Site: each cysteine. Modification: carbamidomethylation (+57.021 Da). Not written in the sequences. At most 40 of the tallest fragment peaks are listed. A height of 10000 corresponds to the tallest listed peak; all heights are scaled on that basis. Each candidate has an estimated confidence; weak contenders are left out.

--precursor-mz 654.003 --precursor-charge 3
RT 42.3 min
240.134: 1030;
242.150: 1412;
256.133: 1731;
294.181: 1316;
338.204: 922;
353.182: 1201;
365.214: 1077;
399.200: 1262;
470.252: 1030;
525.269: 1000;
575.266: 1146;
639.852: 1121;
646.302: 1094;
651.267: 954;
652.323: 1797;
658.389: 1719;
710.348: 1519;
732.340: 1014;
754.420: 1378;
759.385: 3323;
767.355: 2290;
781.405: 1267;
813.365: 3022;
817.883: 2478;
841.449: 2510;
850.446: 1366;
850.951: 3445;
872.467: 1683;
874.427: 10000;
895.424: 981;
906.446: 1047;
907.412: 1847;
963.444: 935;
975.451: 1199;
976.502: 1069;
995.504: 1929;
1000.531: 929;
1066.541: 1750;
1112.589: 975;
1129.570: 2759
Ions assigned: y2 +FK (294.181), y3 +A (365.214), y7 (781.405), y9 +VD (995.504), y10 +A (1066.541), y15^2 (767.355), y16^2 +T (817.883), y17^2 +L (874.427), y10-NH3^2 (525.269)
Peptide: IVLTDGASHAVDSSELAFK (prob. 90%)
Formula: C86H138N22O30
Monoisotopic mass: 1958.9949 Da
Cleavages seen: 8 of 18
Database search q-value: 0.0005
Stretches of unproven order: I1-V2, D5-H9, V11-D12, S13-L16, F18-K19

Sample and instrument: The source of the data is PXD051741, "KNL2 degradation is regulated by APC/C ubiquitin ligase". The sample under study is from Arabidopsis thaliana. Experimental condition: extract: IgG bead affinity purification, in-gel tryptic digest. Proteins were subjected to digestion with trypsin. The mass spectrometer used for acquisition was maXis.